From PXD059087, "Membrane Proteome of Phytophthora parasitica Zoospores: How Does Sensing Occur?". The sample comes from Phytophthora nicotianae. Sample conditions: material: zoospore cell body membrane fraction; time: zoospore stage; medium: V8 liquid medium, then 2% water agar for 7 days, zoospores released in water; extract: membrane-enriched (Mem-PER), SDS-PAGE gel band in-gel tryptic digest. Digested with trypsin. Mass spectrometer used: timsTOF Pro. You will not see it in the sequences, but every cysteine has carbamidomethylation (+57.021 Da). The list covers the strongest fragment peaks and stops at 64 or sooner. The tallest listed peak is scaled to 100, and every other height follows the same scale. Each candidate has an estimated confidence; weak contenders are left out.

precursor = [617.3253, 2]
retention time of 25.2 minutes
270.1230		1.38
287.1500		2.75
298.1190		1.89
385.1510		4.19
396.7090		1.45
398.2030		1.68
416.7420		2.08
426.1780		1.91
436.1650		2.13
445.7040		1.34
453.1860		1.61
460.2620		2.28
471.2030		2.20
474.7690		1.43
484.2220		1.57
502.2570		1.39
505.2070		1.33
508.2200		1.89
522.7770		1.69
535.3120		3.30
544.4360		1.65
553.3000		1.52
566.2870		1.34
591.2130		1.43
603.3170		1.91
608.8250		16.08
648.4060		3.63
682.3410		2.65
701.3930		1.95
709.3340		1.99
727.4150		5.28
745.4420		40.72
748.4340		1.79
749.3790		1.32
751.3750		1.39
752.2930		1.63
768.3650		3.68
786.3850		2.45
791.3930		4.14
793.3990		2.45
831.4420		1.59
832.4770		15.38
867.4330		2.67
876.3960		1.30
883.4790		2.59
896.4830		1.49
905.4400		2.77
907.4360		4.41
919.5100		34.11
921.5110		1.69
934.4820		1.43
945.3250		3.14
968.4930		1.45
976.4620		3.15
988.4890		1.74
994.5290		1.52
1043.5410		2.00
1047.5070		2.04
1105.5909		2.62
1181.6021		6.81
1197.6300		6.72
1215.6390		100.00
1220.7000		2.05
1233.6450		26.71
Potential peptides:
- QWSSPLSVTTK: 99%
Formula: C55H88N14O18; Calculated monoisotopic mass: 1232.6401 Da; Error: -3.3 ppm; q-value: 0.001; Observed mass: 1232.636 Da; Stretches of unproven order: P5-L6, V8-K11
Peak identities:
270.1230		1.38 = n/a
287.1500		2.75 = a2
298.1190		1.89 = b2-NH3
385.1510		4.19 = b3-NH3
396.7090		1.45 = n/a
398.2030		1.68 = n/a
416.7420		2.08 = y8++
426.1780		1.91 = n/a
436.1650		2.13 = n/a
445.7040		1.34 = n/a
453.1860		1.61 = n/a
460.2620		2.28 = y9++
471.2030		2.20 = b4-H2O
474.7690		1.43 = n/a
484.2220		1.57 = n/a
502.2570		1.39 = n/a
505.2070		1.33 = n/a
508.2200		1.89 = n/a
522.7770		1.69 = n/a
535.3120		3.30 = y5
544.4360		1.65 = n/a
553.3000		1.52 = y10++
566.2870		1.34 = n/a
591.2130		1.43 = n/a
603.3170		1.91 = n/a
608.8250		16.08 = parent-NH3++
648.4060		3.63 = n/a
682.3410		2.65 = n/a
701.3930		1.95 = n/a
709.3340		1.99 = n/a
727.4150		5.28 = n/a
745.4420		40.72 = y7
748.4340		1.79 = n/a
749.3790		1.32 = n/a
751.3750		1.39 = n/a
752.2930		1.63 = n/a
768.3650		3.68 = b7-H2O
786.3850		2.45 = b7
791.3930		4.14 = n/a
793.3990		2.45 = n/a
831.4420		1.59 = n/a
832.4770		15.38 = y8
867.4330		2.67 = b8-H2O
876.3960		1.30 = n/a
883.4790		2.59 = n/a
896.4830		1.49 = n/a
905.4400		2.77 = n/a
907.4360		4.41 = n/a
919.5100		34.11 = y9
921.5110		1.69 = n/a
934.4820		1.43 = n/a
945.3250		3.14 = n/a
968.4930		1.45 = b9-H2O
976.4620		3.15 = n/a
988.4890		1.74 = n/a
994.5290		1.52 = n/a
1043.5410		2.00 = n/a
1047.5070		2.04 = n/a
1105.5909		2.62 = y10
1181.6021		6.81 = n/a
1197.6300		6.72 = n/a
1215.6390		100.00 = n/a
1220.7000		2.05 = n/a
1233.6450		26.71 = parent